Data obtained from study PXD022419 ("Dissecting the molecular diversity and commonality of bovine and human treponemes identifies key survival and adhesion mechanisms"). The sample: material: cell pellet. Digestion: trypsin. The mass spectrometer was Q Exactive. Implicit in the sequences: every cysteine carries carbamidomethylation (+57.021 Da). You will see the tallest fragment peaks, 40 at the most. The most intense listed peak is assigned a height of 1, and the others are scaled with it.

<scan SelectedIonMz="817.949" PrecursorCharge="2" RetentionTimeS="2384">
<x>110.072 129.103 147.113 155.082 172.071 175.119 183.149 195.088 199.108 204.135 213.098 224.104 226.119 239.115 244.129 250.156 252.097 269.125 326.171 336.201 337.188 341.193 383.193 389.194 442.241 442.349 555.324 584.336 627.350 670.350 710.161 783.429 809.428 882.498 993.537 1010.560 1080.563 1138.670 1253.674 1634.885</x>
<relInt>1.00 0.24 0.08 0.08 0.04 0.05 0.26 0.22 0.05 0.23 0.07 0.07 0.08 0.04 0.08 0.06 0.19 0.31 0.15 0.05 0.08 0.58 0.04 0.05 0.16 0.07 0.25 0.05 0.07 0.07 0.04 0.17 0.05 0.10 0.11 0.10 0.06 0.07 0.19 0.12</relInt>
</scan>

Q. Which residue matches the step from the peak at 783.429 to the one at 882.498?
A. The step is 99.069; valine (V) has residue mass 99.068 and matches it.

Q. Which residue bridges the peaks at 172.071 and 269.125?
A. That is a gap of 97.054, so it matches proline (P) (residue mass 97.053).

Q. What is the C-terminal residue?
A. Residue: lysine (K).

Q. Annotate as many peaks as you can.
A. y1 +K (147.113), y2 +G (204.135), y3 +H (341.193), y4 +T (442.241), y5 +L (555.324), y6 +D (670.350), y7 +L (783.429), y8 +V (882.498), y9 +Q (1010.560), y10 +K (1138.670), y11 +D (1253.674), y11++ (627.350), b2 +NG (172.071), b3 +P (269.125), b10 (1080.563), y1-H2O (129.103), y9-NH3 (993.537), b3-NH3 (252.097), parent-NH3++ (809.428), parent (1634.885), GP internal (155.082), HG internal (195.088), TH internal (239.115), DK internal (244.129), PID internal (326.171), GPID internal (383.193), imm H (110.072)

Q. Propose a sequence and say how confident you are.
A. NGPIDKQVLDLTHGK
Probability: 99%

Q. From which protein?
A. NADP-dependent alcohol dehydrogenase (HMPREF9195_02200, A0AA87TDY3, Treponema medium), residues 166 to 180; it is shared, with other genes numbering 1.

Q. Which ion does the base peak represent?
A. Assignment for m/z 110.072: imm H, i.e. the immonium ion of histidine.

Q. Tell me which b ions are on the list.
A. b2, b3 and b10.